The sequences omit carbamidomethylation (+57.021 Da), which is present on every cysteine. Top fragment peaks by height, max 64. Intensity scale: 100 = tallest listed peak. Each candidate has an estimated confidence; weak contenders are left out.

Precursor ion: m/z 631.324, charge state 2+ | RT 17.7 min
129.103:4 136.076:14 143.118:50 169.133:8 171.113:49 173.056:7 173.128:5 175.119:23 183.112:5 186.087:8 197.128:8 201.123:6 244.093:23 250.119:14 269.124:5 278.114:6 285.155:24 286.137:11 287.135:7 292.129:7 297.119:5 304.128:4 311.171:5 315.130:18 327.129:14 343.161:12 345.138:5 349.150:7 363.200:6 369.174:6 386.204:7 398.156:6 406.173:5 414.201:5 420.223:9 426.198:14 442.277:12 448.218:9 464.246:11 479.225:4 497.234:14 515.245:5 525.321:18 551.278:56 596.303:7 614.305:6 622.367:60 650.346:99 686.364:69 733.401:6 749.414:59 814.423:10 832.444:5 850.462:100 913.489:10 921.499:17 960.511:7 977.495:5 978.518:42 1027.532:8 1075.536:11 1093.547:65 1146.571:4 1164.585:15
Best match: VANYQPM[+15.9949]PVAR (prob. 0.99)
Chemical formula: C55H88N16O16S
Calculated mass: 1260.6285 Da
Share of listed intensity explained: 32%
Residues the ladder does not order: V1-A2, P6-M7, P8-A10
Identified fragments:
| m/z | ion |
|---|---|
| 175.119 | y1 |
| 442.277 | y4 |
| 686.364 | y6 |
| 814.423 | y7 |
| 977.495 | y8 |
| 171.113 | b2 |
| 285.155 | b3 |
| 448.218 | b4 |
| 622.367 | y6-CH4SO |
| 913.489 | y8-CH4SO |
| 1027.532 | y9-CH4SO |
| 143.118 | a2 |
| 420.223 | a4 |
| 349.150 | ANY internal |
| 406.173 | NYQ internal |
| 136.076 | Y immonium |

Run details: Protease used: trypsin. Tandem mass spectra were obtained on Q Exactive by means of HCD fragmentation.